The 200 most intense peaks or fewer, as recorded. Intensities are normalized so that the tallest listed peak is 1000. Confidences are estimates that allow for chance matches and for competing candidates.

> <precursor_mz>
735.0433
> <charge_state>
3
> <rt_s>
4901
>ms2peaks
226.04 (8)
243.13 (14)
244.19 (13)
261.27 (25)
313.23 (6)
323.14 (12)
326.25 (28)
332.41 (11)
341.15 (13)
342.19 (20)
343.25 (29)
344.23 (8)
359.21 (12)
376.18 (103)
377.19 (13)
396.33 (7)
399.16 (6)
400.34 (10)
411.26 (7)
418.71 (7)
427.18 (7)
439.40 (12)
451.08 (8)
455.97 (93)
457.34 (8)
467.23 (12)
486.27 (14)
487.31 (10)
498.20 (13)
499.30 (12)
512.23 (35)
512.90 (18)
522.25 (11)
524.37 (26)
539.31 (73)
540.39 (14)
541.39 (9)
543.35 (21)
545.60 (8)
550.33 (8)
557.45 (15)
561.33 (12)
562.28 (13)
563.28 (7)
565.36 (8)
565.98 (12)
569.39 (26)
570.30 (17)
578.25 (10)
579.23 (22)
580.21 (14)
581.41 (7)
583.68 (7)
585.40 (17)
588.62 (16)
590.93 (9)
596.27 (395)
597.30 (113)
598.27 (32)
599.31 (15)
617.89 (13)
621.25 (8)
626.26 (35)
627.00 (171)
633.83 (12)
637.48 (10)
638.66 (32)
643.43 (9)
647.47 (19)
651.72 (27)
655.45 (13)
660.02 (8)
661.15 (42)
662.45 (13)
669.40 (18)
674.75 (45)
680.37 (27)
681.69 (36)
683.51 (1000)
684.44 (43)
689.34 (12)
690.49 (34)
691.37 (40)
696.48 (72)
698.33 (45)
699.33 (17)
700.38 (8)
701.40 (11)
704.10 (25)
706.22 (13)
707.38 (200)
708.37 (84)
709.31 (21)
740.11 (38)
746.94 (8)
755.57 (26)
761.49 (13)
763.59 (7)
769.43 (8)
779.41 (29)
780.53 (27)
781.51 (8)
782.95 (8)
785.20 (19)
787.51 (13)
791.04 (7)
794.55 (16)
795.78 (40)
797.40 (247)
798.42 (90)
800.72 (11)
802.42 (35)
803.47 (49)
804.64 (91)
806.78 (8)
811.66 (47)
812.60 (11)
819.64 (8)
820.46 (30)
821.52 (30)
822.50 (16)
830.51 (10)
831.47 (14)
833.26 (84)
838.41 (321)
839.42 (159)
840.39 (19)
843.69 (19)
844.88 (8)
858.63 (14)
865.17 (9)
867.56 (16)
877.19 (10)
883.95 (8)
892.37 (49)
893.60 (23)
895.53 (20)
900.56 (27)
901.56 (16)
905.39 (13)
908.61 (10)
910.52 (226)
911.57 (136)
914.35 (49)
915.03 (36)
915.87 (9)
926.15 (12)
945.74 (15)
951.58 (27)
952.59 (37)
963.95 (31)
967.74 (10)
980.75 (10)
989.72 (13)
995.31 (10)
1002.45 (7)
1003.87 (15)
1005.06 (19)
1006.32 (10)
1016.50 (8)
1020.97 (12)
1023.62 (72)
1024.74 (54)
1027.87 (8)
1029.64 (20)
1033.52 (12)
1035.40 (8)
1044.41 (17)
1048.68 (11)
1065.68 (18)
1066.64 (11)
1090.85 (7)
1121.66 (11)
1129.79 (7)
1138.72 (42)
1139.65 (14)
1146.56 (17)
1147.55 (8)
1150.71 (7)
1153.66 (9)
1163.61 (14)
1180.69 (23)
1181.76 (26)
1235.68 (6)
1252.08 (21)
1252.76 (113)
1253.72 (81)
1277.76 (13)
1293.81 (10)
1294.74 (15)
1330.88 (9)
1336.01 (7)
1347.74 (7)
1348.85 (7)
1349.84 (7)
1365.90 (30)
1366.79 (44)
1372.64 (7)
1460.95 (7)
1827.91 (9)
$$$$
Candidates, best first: {"VPEGDVTVILN(deam)NLLEGYDNK": "85%", "VPEGDVTVILNN(deam)LLEGYDNK": "10%"}
The site of the modification is ambiguous.
Modifications: deamidation on N11
Monoisotopic mass: 2202.1056 Da
Error: +1.1 ppm
Bonds covered: 13 of 19
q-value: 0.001
Ion assignments, assuming the first: b13++ = 683.51 | y5 = 596.27 | y7 = 838.41 | b8 = 797.40 | b9 = 910.52 | y6-H2O = 707.38 | b12++ = 627.00 | y7 isotope = 839.42 | b9 isotope = 911.57 | b12 = 1252.76 | y3 = 376.18 | b9++ = 455.97 | b15++ = 804.64 | b8 isotope = 798.42 | b16++ = 833.26 | y6-H2O isotope = 708.37 | b12 isotope = 1253.72 | y4 = 539.31 | b10 = 1023.62 | b10 isotope = 1024.74 | b7 = 698.33 | b11 = 1138.72 | b14++ = 740.11 | b10++ = 512.23 | y7-H2O = 820.46 | b8-H2O = 779.41 | b3 = 326.25 | y8 = 951.58 | b7-H2O = 680.37 | y12++ = 704.10 | y2 = 261.27 | y10 = 1180.69 | b7 isotope = 699.33 | b11 isotope = 1139.65 | y4 isotope = 540.39 | y3 isotope = 377.19

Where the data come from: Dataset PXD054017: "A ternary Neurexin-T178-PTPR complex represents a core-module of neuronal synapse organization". Species in the dataset: Mus musculus and Rattus norvegicus. Sample conditions: material: brain membrane fraction; treatment: affinity purification with anti-GBRA1; method: Orbitrap Elite, CID top10. Protease: trypsin. Fragment masses are of low resolution, good to about 0.5 m/z.